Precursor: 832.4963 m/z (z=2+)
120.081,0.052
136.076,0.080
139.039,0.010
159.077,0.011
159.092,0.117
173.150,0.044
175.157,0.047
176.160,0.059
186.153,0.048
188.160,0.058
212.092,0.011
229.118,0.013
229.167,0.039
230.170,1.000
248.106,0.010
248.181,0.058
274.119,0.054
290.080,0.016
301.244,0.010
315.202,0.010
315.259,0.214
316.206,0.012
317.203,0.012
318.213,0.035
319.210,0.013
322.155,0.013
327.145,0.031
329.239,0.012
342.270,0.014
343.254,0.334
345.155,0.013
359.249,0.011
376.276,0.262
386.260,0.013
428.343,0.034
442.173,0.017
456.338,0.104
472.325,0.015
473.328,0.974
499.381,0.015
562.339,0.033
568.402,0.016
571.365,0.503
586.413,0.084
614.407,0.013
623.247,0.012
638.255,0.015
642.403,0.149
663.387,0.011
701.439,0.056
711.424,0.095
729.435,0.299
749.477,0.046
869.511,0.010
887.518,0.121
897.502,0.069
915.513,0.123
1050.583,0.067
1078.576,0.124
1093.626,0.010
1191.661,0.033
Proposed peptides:
- (tmt)-LLDASWYLPK(tmt) 0.99
Modifications: a TMT 6/10/11-plex tag on the N-terminus and a TMT 6/10/11-plex tag on K10
Elemental formula: C75[13C]8H128N14[15N]2O19
Calculated mass: 1662.9751 Da
Precursor mass error: +1.8 ppm
Matched intensity: 87%
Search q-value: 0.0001
Source protein: 3-mercaptopyruvate sulfurtransferase (Mpst, Q99J99)
Residues: 31-40
Taxon: Mus musculus
Neutral mass: 1662.978 Da
Residues whose order the peaks leave open: none
Assigned peaks:
120.081,0.052 = none
136.076,0.080 = Y immonium
139.039,0.010 = none
159.077,0.011 = int. AS
159.092,0.117 = W immonium
173.150,0.044 = none
175.157,0.047 = none
176.160,0.059 = none
186.153,0.048 = none
188.160,0.058 = none
212.092,0.011 = none
229.118,0.013 = int. LD
229.167,0.039 = none
230.170,1.000 = cleaved tag
248.106,0.010 = none
248.181,0.058 = none
274.119,0.054 = int. SW
290.080,0.016 = none
301.244,0.010 = none
315.202,0.010 = none
315.259,0.214 = a1
316.206,0.012 = none
317.203,0.012 = none
318.213,0.035 = none
319.210,0.013 = none
322.155,0.013 = none
327.145,0.031 = int. ASW-H2O
329.239,0.012 = none
342.270,0.014 = none
343.254,0.334 = b1
345.155,0.013 = int. ASW
359.249,0.011 = y1-NH3
376.276,0.262 = y1
386.260,0.013 = none
428.343,0.034 = a2
442.173,0.017 = none
456.338,0.104 = b2
472.325,0.015 = none
473.328,0.974 = y2
499.381,0.015 = none
562.339,0.033 = none
568.402,0.016 = y3-H2O
571.365,0.503 = b3
586.413,0.084 = y3
614.407,0.013 = a4
623.247,0.012 = none
638.255,0.015 = none
642.403,0.149 = b4
663.387,0.011 = none
701.439,0.056 = a5
711.424,0.095 = b5-H2O
729.435,0.299 = b5
749.477,0.046 = y4
869.511,0.010 = none
887.518,0.121 = a6
897.502,0.069 = b6-H2O
915.513,0.123 = b6
1050.583,0.067 = a7
1078.576,0.124 = b7
1093.626,0.010 = y7
1191.661,0.033 = b8

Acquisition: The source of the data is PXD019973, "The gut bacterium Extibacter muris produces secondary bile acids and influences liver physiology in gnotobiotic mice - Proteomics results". The analysed material came from Mus musculus. The sample: material: liver. Peptides were produced with trypsin as the protease. What were the spectra measured on? Q Exactive HF.